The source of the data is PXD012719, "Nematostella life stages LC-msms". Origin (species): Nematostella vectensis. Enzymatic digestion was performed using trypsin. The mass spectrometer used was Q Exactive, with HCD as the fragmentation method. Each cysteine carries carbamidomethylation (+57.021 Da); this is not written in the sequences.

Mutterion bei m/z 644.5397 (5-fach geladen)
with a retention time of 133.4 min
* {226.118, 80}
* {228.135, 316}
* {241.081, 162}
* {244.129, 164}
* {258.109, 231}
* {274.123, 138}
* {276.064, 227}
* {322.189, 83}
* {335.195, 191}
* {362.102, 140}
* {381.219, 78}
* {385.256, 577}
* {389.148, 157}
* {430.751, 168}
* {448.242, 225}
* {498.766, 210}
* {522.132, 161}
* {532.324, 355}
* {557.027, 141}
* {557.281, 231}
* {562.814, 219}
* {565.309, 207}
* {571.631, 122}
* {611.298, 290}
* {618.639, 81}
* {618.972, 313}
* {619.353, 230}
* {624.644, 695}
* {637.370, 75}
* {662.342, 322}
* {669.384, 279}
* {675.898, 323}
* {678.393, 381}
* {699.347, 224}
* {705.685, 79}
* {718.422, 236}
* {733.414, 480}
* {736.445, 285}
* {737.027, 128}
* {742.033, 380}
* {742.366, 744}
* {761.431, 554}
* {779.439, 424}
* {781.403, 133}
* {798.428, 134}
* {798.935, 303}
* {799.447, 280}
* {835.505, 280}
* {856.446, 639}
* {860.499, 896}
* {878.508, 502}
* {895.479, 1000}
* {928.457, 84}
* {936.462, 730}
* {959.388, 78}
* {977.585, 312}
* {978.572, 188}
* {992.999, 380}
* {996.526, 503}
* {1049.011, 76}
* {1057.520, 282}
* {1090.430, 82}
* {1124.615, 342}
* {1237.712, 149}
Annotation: 385.256: y3 +PIR | 532.324: y4 +F | 669.384: y5 +H | 335.195: y5++ | 798.428: y6 +E | 895.479: y7 +P | 448.242: y7++ | 996.526: y8 +T | 498.766: y8++ | 1124.615: y9 +K | 562.814: y9++ | 1237.712: y10 +L | 619.353: y10++ | 675.898: y11++ +L | 733.414: y12++ +D | 798.935: y13++ +M | 856.446: y14++ +D | 936.462: y15++ +C | 624.644: y15+++ | 992.999: y16++ +L | 662.342: y16+++ | 1057.520: y17++ +E | 244.129: b2 +[+43.0058]-VT | 565.309: b5 +LAH | 678.393: b6 +L | 779.439: b7 +T | 878.508: b8 +V | 977.585: b9 +V | 781.403: y6-NH3 | 1049.011: y17-NH3++ | 226.118: b2-H2O | 761.431: b7-H2O | 381.219: b7-H2O++ | 860.499: b8-H2O | 430.751: b8-H2O++ | 228.135: int(VQ) | 258.109: int(QE) | 274.123: int(LC) | 276.064: int(CD) | 322.189: int(LAH) | 362.102: int(DMD) | 389.148: int(LCD) | 522.132: int(CDMD)
Putative peptide: [+43.0058]-VTLAHLTVVQELCDMDLLKTPEHFPIR
Probability correct: 85%
Lower-ranked matches: none in contention
Theoretical neutral mass: 3217.6628 Da; Matched intensity: 76%; Order not fixed by the main ion series: V1-T2, L3-H5, P25-R27